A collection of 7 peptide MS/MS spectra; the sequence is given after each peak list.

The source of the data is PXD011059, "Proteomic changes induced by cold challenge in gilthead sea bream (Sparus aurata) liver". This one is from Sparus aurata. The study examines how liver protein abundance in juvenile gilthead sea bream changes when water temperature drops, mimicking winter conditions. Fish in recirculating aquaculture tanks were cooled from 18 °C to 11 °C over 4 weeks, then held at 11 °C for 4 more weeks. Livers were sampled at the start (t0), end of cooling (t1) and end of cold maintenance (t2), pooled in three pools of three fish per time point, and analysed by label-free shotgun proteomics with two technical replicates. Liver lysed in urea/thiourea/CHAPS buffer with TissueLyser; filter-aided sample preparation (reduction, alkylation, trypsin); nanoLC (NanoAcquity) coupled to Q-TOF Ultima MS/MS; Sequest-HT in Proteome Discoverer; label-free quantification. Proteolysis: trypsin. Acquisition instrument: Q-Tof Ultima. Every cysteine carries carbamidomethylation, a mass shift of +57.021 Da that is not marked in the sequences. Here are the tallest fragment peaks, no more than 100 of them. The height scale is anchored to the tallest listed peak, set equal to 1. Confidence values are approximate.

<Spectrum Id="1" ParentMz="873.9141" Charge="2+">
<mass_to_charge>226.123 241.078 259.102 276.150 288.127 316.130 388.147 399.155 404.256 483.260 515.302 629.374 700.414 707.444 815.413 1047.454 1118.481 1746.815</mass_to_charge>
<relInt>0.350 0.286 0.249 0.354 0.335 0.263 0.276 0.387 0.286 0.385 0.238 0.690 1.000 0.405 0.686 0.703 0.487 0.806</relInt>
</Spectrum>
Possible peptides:
1. TGEEEEEKDAPQKEK (prob. 90%)
Annotation: 276.15 is y2, 404.26 is y3, 629.37 is y5, 700.41 is y6, 815.41 is y7, 288.13 is b3, 1047.45 is b9, 1118.48 is b10, 515.30 is y4-NH3, 399.16 is b4-H2O, 1746.82 is precursor, 226.12 is PQ internal, 259.10 is EE internal, 388.15 is EEE internal, 483.26 is PQKE internal

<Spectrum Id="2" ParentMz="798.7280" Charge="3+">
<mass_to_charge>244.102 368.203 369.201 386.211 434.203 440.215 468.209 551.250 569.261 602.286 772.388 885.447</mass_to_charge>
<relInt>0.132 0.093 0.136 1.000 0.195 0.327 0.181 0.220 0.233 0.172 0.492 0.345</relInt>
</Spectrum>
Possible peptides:
1. (pyro)-QLGWTMTSFFNNVIGITDPNR (prob. 90%)
Annotation: 386.21 is y3, 602.29 is y5, 772.39 is y7, 885.45 is y8, 468.21 is b4, 569.26 is b5, 368.20 is y3-H2O, 551.25 is b5-H2O, 244.10 is GW internal

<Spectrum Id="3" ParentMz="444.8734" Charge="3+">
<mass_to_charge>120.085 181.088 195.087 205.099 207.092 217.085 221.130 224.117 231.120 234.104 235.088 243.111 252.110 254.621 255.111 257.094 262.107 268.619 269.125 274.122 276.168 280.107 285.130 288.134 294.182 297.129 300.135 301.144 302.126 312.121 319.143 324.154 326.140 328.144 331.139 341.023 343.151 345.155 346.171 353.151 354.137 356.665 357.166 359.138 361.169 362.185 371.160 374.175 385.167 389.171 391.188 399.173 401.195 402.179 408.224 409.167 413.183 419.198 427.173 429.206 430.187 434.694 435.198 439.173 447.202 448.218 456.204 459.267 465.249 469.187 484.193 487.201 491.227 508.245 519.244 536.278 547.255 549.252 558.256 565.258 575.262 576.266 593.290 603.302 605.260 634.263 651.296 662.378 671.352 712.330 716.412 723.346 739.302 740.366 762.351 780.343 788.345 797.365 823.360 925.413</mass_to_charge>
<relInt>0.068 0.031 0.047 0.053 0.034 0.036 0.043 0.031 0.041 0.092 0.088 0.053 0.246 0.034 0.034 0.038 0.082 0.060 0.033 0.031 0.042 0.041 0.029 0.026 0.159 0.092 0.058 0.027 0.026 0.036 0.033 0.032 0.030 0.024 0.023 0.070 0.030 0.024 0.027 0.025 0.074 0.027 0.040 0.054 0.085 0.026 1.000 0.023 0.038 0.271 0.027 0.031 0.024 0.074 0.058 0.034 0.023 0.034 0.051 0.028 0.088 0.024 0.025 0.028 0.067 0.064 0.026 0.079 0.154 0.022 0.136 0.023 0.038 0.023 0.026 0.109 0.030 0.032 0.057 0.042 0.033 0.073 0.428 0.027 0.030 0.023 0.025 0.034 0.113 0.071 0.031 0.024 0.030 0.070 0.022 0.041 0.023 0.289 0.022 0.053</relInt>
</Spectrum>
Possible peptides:
1. HNHFGFGAGNFK (prob. 99%)
Annotation: 294.18 is y2, 408.22 is y3, 465.25 is y4, 536.28 is y5, 593.29 is y6, 740.37 is y7, 252.11 is b2, 389.17 is b3, 195.09 is b3++, 268.62 is b4++, 297.13 is b5++, 797.37 is b7, 399.17 is b7++, 434.69 is b8++, 925.41 is b9, 276.17 is y2-H2O, 391.19 is y3-NH3, 448.22 is y4-NH3, 519.24 is y5-NH3, 576.27 is y6-NH3, 723.35 is y7-NH3, 362.19 is y7-NH3++, 234.10 is b2-H2O, 235.09 is b2-NH3, 371.16 is b3-H2O, 575.26 is b5-H2O, 288.13 is b5-H2O++, 780.34 is b7-NH3, 224.12 is a2, 361.17 is a3, 205.10 is FG internal, 243.11 is AGN internal, 285.13 is HF internal, 319.14 is GNF internal, 269.13 is b4++ 13C, 435.20 is b8++ 13C

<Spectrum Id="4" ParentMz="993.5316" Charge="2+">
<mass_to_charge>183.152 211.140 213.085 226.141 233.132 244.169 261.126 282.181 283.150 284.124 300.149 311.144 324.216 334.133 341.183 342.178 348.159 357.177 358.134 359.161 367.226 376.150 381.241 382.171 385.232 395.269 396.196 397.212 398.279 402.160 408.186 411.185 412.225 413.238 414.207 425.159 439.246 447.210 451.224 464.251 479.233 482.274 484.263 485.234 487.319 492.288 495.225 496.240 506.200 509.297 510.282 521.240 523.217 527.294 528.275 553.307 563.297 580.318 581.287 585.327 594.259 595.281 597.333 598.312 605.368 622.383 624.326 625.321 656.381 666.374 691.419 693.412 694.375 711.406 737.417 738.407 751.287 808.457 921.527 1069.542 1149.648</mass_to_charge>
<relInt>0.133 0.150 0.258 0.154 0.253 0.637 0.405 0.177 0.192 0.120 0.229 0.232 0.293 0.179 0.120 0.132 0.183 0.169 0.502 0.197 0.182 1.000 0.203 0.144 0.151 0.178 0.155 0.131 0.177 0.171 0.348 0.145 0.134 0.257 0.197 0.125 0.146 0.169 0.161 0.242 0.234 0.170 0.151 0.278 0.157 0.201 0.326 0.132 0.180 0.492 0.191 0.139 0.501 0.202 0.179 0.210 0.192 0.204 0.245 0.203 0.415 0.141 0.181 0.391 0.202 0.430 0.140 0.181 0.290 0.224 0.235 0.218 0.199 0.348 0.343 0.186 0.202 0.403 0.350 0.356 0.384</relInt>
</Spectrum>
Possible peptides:
1. DPYFAPILGQLDAILDPK (prob. 90%)
Annotation: 244.17 is y2, 656.38 is y6, 213.09 is b2, 376.15 is b3, 523.22 is b4, 594.26 is b5, 341.18 is y3-H2O, 342.18 is y3-NH3, 358.13 is b3-H2O, 348.16 is a3, 495.23 is a4, 282.18 is API internal, 357.18 is QLD internal, 382.17 is YFA internal, 395.27 is APIL internal, 408.19 is PYF internal, 413.24 is LDAI internal, 479.23 is PYFA internal, 622.38 is PILGQL internal

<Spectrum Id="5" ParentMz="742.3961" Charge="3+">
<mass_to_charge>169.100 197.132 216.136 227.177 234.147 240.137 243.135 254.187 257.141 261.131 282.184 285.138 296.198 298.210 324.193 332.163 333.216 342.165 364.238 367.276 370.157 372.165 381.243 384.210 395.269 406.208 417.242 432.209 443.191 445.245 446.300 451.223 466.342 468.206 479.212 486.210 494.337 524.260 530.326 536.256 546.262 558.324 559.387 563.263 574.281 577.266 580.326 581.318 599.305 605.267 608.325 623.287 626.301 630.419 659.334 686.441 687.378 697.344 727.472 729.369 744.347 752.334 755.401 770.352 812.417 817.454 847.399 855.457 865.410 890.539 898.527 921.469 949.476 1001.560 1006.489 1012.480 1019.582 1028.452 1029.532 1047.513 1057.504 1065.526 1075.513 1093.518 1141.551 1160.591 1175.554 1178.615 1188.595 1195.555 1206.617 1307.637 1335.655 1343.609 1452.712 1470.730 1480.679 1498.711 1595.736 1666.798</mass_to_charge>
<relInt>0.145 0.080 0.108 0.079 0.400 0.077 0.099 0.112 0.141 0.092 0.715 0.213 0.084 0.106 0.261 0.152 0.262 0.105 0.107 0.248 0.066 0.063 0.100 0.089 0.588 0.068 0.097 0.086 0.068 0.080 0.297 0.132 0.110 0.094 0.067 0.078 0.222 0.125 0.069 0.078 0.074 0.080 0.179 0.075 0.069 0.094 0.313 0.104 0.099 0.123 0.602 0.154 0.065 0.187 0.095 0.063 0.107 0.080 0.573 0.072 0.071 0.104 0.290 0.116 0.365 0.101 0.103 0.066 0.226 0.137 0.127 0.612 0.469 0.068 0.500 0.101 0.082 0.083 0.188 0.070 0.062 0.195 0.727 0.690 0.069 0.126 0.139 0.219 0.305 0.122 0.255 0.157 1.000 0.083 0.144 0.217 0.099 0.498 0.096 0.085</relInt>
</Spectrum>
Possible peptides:
1. (pyro)-QIVFHFGHGSLEYPAILVSK (prob. 99%)
Annotation: 234.15 is y2, 333.22 is y3, 446.30 is y4, 559.39 is y5, 630.42 is y6, 727.47 is y7, 364.24 is y7++, 890.54 is y8, 1019.58 is y9, 324.19 is b3, 608.33 is b5, 755.40 is b6, 812.42 is b7, 949.48 is b8, 1006.49 is b9, 1093.52 is b10, 1206.62 is b11, 1335.66 is b12, 1498.71 is b13, 1595.74 is b14, 1666.80 is b15, 216.14 is y2-H2O, 1001.56 is y9-H2O, 558.32 is y10-NH3++, 1075.51 is b10-H2O, 1188.60 is b11-H2O, 659.33 is b12-H2O++, 1480.68 is b13-H2O, 197.13 is a2, 296.20 is a3, 580.33 is a5, 921.47 is a8, 1065.53 is a10, 1178.62 is a11, 1470.73 is a13, 169.10 is PA internal, 227.18 is IL internal, 243.14 is LE internal, 257.14 is FH-CO internal, 282.18 is PAI internal, 285.14 is FH internal, 298.21 is AIL internal, 332.16 is YPA internal, 384.21 is VFH internal, 395.27 is PAIL internal, 432.21 is FHF internal, 445.25 is YPAI internal, 479.21 is HFGH internal, 494.34 is PAILV internal

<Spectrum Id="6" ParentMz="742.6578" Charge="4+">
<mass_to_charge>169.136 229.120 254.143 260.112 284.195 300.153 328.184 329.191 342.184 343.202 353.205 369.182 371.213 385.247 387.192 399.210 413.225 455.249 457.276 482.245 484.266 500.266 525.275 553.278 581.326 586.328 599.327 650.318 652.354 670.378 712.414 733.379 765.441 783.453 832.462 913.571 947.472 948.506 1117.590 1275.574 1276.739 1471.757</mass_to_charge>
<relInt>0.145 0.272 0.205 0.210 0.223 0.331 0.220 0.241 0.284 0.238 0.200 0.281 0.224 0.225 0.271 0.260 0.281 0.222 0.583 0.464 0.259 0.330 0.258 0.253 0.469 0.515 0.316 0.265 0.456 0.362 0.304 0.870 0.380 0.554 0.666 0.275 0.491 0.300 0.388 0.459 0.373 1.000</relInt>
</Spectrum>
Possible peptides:
1. ISLADLVAIVEIMQPVGTGLDVFEGRPK (prob. 90%)
Annotation: 457.28 is y4, 586.33 is y5, 733.38 is y6, 832.46 is y7, 947.47 is y8, 1117.59 is y10, 1471.76 is y14, 385.25 is b4, 500.27 is b5, 712.41 is b7, 783.45 is b8, 482.25 is b5-H2O, 765.44 is b8-H2O, 229.12 is DL internal, 254.14 is PVG internal, 284.20 is LVA internal, 300.15 is LAD internal, 328.18 is DLV internal

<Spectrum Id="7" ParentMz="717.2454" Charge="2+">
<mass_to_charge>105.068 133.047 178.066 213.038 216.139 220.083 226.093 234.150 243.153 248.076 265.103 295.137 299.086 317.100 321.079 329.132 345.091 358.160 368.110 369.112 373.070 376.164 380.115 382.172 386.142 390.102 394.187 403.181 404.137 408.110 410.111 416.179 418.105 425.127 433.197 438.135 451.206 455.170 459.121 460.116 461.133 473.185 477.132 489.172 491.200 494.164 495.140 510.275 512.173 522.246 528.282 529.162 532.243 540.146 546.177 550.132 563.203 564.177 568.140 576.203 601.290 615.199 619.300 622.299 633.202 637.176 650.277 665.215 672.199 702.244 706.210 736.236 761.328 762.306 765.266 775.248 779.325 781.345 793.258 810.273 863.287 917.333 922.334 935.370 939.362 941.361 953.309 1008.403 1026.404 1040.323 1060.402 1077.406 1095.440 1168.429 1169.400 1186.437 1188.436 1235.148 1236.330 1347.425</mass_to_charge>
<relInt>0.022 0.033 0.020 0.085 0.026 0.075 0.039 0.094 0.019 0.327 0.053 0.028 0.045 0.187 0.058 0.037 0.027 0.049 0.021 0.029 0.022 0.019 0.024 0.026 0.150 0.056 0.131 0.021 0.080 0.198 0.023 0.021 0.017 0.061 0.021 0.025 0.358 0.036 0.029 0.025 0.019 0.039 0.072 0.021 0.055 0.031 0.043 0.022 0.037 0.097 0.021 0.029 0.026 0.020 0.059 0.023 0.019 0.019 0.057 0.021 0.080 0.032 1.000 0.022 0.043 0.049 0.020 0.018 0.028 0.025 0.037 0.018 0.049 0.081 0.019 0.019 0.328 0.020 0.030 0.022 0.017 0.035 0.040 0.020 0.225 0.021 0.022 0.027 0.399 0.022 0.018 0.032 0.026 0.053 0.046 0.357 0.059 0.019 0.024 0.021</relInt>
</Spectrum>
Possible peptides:
1. SCCSCCPAGCSK (prob. 99%)
Annotation: 234.15 is y2, 394.19 is y3, 451.21 is y4, 522.25 is y5, 619.30 is y6, 779.33 is y7, 939.36 is y8, 1026.40 is y9, 1186.44 is y10, 248.08 is b2, 408.11 is b3, 495.14 is b4, 1040.32 is b9, 216.14 is y2-H2O, 433.20 is y4-H2O, 601.29 is y6-H2O, 761.33 is y7-H2O, 762.31 is y7-NH3, 922.33 is y8-NH3, 1008.40 is y9-H2O, 1168.43 is y10-H2O, 1169.40 is y10-NH3, 390.10 is b3-H2O, 477.13 is b4-H2O, 637.18 is b5-H2O, 220.08 is a2, 380.12 is a3, 321.08 is CC internal, 329.13 is CPA internal, 473.19 is PAGCS internal, 489.17 is CCPA internal, 568.14 is CCSC internal, 133.05 is immonium C(cam)